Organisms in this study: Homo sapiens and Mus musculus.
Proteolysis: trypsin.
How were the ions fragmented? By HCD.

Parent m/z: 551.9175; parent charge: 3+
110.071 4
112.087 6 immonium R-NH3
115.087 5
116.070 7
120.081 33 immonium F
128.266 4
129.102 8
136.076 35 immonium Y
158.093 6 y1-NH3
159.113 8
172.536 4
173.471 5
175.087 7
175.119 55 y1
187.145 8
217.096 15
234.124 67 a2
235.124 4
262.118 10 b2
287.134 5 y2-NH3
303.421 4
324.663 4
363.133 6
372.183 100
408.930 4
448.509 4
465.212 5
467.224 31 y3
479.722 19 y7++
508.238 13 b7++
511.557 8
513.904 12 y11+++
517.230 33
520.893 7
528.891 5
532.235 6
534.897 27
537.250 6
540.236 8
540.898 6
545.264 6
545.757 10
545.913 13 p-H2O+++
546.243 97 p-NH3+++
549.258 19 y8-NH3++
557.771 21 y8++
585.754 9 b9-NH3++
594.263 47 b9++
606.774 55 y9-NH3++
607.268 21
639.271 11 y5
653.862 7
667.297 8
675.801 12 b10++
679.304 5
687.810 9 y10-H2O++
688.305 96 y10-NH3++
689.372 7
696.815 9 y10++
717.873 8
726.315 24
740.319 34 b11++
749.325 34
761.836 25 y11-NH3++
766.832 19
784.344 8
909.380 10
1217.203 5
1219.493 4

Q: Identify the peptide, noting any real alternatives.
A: NFYDRYRGDYER
Confidence: 0.99